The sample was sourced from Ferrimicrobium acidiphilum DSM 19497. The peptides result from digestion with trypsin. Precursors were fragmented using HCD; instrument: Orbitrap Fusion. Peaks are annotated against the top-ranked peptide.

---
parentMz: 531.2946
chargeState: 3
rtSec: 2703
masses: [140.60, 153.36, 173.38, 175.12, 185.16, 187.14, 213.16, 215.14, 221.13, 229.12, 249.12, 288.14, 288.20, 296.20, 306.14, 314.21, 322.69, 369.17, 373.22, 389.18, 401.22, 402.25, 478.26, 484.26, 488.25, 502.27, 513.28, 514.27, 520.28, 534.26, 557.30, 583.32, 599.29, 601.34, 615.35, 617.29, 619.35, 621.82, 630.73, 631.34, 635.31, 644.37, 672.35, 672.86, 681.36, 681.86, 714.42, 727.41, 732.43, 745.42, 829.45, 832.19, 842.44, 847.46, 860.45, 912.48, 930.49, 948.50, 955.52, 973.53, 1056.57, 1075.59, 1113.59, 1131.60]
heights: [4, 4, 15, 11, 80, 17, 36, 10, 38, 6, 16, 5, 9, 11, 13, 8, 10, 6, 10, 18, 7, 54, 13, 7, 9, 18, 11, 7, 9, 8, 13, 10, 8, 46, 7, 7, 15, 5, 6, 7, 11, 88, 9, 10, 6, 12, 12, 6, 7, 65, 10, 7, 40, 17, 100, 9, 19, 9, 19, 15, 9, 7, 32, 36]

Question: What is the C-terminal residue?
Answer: R = arginine.

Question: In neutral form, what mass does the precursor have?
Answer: Neutral mass: 1590.862 Da; formula: (m/z − 1.00728) × 3.

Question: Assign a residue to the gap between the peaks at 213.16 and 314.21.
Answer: The two peaks differ by 101.05; this matches threonine (T), residue mass 101.05.

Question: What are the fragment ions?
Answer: 860.45 -> y(7) | 644.37 -> y(5) | 185.16 -> a(2) | 745.42 -> y(6) | 402.25 -> y(3) | 601.34 -> b(6)-H2O | 842.44 -> y(7)-H2O | 221.13 -> internal TF-CO | 213.16 -> b(2) | 1131.60 -> y(10) | 1113.59 -> y(10)-H2O | 955.52 -> y(8)-H2O | 930.49 -> b(9)-H2O | 847.46 -> b(8) | 187.14 -> internal TL-CO | 249.12 -> internal TF | 973.53 -> y(8) | 619.35 -> b(6) | 478.26 -> y(8)-H2O²⁺ | 306.14 -> internal TFG | 557.30 -> y(10)-H2O²⁺ | 714.42 -> b(7)-H2O | 513.28 -> y(4)-H2O | 175.12 -> y(1) | 296.20 -> b(3)-H2O | 215.14 -> internal TL | 322.69 -> y(5)²⁺ | 829.45 -> b(8)-H2O | 373.22 -> y(6)²⁺ | 288.20 -> y(2) | 948.50 -> b(9) | 1056.57 -> y(9)-H2O | 314.21 -> b(3) | 732.43 -> b(7) | 727.41 -> y(6)-H2O | 681.36 -> y(12)-H2O²⁺ | 229.12 -> internal LD | 288.14 -> internal TFG-H2O

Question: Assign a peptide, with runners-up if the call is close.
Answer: IVTFGTLDTLENLR
Chance of being right: 0.99